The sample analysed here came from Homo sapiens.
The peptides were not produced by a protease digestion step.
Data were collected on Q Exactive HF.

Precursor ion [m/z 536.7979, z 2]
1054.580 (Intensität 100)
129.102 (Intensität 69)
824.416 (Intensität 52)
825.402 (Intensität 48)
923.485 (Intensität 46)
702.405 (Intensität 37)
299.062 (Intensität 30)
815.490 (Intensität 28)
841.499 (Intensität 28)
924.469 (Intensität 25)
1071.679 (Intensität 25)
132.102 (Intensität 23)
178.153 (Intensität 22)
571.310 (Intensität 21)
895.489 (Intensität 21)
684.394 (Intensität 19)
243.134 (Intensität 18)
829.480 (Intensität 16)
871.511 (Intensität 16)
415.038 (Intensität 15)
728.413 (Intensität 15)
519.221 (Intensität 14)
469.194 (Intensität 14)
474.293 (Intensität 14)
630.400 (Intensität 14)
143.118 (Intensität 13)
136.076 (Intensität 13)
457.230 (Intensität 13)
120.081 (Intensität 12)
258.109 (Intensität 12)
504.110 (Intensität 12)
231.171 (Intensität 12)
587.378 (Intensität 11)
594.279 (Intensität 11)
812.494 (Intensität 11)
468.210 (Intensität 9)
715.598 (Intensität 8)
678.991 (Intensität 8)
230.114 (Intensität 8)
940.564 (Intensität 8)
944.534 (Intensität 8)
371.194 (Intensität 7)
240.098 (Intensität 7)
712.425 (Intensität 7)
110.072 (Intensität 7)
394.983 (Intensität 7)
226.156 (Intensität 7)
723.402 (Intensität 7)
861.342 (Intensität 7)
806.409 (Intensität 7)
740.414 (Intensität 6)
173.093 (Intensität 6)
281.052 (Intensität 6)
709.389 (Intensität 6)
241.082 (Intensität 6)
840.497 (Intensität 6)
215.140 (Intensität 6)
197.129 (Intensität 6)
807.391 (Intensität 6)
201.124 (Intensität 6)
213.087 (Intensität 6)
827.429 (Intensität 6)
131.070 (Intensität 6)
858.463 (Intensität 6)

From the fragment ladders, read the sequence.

The 2+ precursor at m/z 536.7979 corresponds to a neutral mass of 1071.581 Da.

From a start of water plus a proton (19.018), the y ions read from the C-terminal end:
y1 132.102: +113.084 = L/I
y2 231.171: +99.069 = V
y4 474.293: +243.122 = perhaps D + K, or R + S (order unknown)
y5 587.378: +113.085 = L/I
y6 702.405: +115.027 = D
y7 815.490: +113.085 = L/I
y8 944.534: +129.044 = E
End of the y ladder to MH+: 128.05 = Q

b-ion series, N-terminus onward, starting at 1.007 (a proton):
b2 258.109: +257.102 = perhaps A + W, or E + Q (order unknown)
b3 371.194: +113.085 = L/I

Together the steps give QELDL[243.122]VL, with each open stretch written as its mass. Each L may be isoleucine.

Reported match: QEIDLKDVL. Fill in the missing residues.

- KD: calculated 243.122, observed 243.122
Whole peptide: calculated 1071.581 Da, measured 1071.581.

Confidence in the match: 99%
Marked peaks:
y1 132.102
a2 230.114
y2 231.171
b2-H2O 240.098
b2-NH3 241.082
b2 258.109
b3 371.194
b4-H2O 468.210
b4-NH3 469.194
y4 474.293
y5 587.378
y6-H2O 684.394
y6 702.405
b6-H2O 709.389
y7 815.490
b7-H2O 824.416
b7-NH3 825.402
b8-H2O 923.485
b8-NH3 924.469
y8 944.534